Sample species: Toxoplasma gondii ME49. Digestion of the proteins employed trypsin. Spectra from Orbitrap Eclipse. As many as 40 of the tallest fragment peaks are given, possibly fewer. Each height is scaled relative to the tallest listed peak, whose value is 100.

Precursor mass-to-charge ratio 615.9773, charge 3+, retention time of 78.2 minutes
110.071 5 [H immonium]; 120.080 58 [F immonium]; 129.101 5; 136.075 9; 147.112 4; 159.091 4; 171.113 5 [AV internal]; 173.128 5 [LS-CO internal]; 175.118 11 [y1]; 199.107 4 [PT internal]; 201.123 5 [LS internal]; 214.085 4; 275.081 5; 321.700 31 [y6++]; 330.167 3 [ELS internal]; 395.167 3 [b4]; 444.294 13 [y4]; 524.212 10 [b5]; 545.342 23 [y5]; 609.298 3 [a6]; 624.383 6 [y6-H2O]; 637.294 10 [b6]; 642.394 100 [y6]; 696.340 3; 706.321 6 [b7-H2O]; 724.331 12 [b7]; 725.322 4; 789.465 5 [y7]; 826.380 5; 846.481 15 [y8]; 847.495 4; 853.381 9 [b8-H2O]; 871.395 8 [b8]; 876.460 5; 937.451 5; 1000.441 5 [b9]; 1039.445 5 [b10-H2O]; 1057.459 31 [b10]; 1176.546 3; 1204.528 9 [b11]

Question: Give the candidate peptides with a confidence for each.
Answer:
- GAEHELSFEGFPTAVVR: 99%

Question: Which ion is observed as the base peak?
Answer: mz=642.394; ion=y6; description=the last 6 residues (PTAVVR), charge 1+

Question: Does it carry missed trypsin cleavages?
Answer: No, none.